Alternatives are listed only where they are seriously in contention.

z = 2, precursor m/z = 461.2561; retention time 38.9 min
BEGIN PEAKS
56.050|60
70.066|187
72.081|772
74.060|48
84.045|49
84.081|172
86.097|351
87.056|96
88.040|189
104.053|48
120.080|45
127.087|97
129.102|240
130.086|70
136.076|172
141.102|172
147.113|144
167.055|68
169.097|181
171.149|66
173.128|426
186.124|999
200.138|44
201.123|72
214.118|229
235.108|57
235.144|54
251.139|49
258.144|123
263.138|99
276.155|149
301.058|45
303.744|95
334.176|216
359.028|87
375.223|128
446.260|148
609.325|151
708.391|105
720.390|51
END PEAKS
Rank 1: NVVYAVEK [confident]
Modifications: none | Molecular formula: C42H68N10O13 | Matched intensity: 64% | Observed mass: 920.498 Da | Cleavage: one end was not made by the enzyme | Order not shown by the fragments: N1-V2
Ions assigned: 72.081 = imm(V); 84.045 = imm(E-H2O); 84.081 = imm(K-NH3); 87.056 = a1; 129.102 = y1-H2O; 130.086 = y1-NH3; 136.076 = imm(Y); 147.113 = y1; 186.124 = a2; 214.118 = b2; 235.108 = int YA; 235.144 = int VY-CO; 258.144 = y2-H2O; 263.138 = int VY; 276.155 = y2; 334.176 = int VYA; 375.223 = y3; 446.260 = y4; 609.325 = y5; 708.391 = y6

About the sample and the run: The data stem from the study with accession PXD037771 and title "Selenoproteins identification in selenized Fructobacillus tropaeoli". The sample was obtained from Fructobacillus tropaeoli. Recorded for this sample: strain: CRL 2034; material: cell-free extract; medium: MRSf; time: 24 h growth; extract: size-exclusion chromatography selenium peak fraction, trypsin digest. Proteins were proteolysed with trypsin. Note that the data were acquired on Q Exactive HF with HCD fragmentation.